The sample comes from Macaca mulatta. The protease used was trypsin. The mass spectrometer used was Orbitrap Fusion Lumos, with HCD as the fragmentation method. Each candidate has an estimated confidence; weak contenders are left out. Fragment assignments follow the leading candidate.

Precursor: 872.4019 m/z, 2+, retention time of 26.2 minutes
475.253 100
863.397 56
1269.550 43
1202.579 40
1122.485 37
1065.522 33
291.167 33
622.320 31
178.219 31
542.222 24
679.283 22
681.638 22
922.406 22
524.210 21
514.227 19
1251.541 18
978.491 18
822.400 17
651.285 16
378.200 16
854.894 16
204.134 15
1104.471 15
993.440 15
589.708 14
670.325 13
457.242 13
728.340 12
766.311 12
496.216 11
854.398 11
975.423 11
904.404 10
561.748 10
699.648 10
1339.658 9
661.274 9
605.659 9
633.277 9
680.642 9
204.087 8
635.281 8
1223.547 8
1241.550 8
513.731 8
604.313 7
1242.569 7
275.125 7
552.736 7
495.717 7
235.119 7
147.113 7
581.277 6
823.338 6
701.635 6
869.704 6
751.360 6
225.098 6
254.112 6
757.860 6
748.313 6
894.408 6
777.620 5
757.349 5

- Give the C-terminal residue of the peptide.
  Lysine, i.e. K.

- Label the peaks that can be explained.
  * 147.113 = y1 +K
* 204.134 = y2 +G
* 291.167 = y3 +S
* 378.200 = y4 +S
* 475.253 = y5 +P
* 622.320 = y6 +F
* 751.360 = y7 +E
* 822.400 = y8 +A
* 978.491 = y10 +GV
* 1065.522 = y11 +S
* 1202.579 = y12 +H
* 1339.658 = y13 +H
* 670.325 = y13^2
* 757.349 = y15^2 +SS
* 542.222 = b5
* 679.283 = b6 +H
* 766.311 = b7 +S
* 823.338 = b8 +G
* 922.406 = b9 +V
* 993.440 = b10 +A
* 1122.485 = b11 +E
* 561.748 = b11^2
* 1269.550 = b12 +F
* 635.281 = b12^2
* 457.242 = y5-18
* 604.313 = y6-18
* 524.210 = b5-18
* 661.274 = b6-18
* 748.313 = b7-18
* 904.404 = b9-18
* 975.423 = b10-18
* 1104.471 = b11-18
* 552.736 = b11-18^2
* 1251.541 = b12-18
* 514.227 = a5
* 651.285 = a6
* 894.408 = a9
* 1241.550 = a12
* 863.397 = prec-18^2
* 225.098 = SH internal
* 275.125 = HH internal

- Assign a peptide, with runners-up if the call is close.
  ETSSHHSGVAEFPSSGK
Confidence in the match: 99%
Other possibilities: none